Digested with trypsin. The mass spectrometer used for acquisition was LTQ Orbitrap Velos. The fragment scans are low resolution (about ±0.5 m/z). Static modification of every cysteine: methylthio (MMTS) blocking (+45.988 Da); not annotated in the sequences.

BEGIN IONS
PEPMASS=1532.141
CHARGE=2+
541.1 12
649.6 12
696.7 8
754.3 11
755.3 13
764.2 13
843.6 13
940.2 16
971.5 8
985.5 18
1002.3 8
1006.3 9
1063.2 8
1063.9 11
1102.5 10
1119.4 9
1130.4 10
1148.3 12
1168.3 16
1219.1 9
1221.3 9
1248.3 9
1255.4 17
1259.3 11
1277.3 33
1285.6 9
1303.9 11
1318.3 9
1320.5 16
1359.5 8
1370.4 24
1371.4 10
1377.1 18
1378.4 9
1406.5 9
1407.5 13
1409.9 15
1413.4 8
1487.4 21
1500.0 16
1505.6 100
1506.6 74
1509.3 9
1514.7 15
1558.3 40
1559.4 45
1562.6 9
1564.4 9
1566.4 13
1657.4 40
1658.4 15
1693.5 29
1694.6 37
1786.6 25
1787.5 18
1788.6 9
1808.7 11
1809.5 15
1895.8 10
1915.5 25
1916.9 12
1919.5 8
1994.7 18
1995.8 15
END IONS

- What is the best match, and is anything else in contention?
  EDLAALEKDYEEVGMDSVEGEGEGAEEY (confident)

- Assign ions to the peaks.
  754.3 → y7
940.2 → y9
985.5 → b9
1130.4 → b10-H2O
1148.3 → b10
1168.3 → y11
1255.4 → y12
1259.3 → b11-H2O
1277.3 → b11
1370.4 → y13
1371.4 → y13 isotope
1377.1 → b26++
1378.4 → a12
1406.5 → b12
1487.4 → b13-H2O
1505.6 → b13
1506.6 → b13 isotope
1558.3 → y15
1559.4 → y15 isotope
1562.6 → b14
1657.4 → y16
1658.4 → y16 isotope
1693.5 → b15
1694.6 → b15 isotope
1786.6 → y17
1787.5 → y17 isotope
1808.7 → b16
1809.5 → b16 isotope
1895.8 → b17
1915.5 → y18
1994.7 → b18
1995.8 → b18 isotope